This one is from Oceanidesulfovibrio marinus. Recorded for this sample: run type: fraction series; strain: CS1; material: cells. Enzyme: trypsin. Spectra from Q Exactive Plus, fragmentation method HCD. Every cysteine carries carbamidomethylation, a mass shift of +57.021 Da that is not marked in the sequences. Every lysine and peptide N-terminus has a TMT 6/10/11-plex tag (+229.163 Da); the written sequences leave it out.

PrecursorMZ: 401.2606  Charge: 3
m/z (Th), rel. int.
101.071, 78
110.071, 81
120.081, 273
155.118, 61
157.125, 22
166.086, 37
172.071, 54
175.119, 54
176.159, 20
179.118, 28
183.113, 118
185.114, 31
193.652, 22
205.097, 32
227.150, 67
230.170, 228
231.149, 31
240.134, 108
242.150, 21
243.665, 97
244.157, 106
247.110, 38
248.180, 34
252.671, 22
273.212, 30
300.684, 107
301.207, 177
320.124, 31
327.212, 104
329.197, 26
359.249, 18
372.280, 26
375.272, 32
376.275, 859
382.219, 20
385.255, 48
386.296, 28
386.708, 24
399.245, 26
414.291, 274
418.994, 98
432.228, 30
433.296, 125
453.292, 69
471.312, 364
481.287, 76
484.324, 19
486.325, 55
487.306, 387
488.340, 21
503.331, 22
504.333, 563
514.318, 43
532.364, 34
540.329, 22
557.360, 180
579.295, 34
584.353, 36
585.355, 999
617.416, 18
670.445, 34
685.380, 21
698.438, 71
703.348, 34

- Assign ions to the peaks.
  y1 (376.275), y2 (504.333), y2++ (252.671), y3 (617.416), b1 (301.207), b2 (414.291), b3 (471.312), b4 (585.355), b5 (698.438), y1-NH3 (359.249), y2-H2O (486.325), y2-NH3 (487.306), y2-NH3++ (244.157), a1 (273.212), a2 (386.296), a4 (557.360), a5 (670.445), int GN (172.071), int IQ (242.150), imm Q (101.071), whole tag (230.170)

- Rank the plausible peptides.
  * ALGNIQK (confidence 99%)

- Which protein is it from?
  D-galactarate dehydratase (DQK91_14340, A0A6P1ZDD1), residues 247 to 253.

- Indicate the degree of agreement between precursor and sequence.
  Theoretical m/z 401.2605; mass error +0.3 ppm.

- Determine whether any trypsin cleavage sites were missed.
  No.

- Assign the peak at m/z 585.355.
  m/z 585.355 represents b4, namely the first 4 residues (ALGN), charge 1+.